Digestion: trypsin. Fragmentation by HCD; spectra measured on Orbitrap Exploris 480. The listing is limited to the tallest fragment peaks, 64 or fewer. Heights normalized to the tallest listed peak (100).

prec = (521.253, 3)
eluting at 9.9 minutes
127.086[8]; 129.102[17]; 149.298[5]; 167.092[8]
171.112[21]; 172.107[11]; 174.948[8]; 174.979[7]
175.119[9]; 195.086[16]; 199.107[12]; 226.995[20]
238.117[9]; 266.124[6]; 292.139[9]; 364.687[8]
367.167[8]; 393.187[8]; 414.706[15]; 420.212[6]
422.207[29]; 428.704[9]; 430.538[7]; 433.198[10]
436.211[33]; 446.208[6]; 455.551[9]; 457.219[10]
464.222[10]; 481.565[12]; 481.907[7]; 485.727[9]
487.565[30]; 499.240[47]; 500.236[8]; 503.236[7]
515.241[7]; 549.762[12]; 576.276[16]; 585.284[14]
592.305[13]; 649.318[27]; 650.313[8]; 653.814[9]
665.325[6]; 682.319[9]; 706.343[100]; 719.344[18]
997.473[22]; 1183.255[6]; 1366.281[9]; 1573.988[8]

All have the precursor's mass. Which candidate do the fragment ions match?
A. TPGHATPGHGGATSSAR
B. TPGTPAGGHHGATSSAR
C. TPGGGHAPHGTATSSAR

The answer is A, TPGHATPGHGGATSSAR. How many b and y ions does each candidate match? 19 for A, 9 for B and 7 for C.

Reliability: very strong, 99%
Ions assigned:
y1	175.12
y4	420.21
y6	592.31
y7	649.32
y8	706.34
y9(2+)	422.21
y11	997.47
y11(2+)	499.24
y12(2+)	549.76
y13(2+)	585.28
y14(2+)	653.81
y14(3+)	436.21
y15(2+)	682.32
y16(3+)	487.57
b2	199.11
b4	393.19
b5	464.22
b8	719.34
b9(2+)	428.70
b10(2+)	457.22
b11(2+)	485.73
y13-H2O(2+)	576.28
b3-H2O	238.12
b5-H2O	446.21
a2	171.11
parent-H2O(3+)	515.24
internal-GH-CO	167.09
internal-GH	195.09
internal-GHA	266.12
internal-PGH	292.14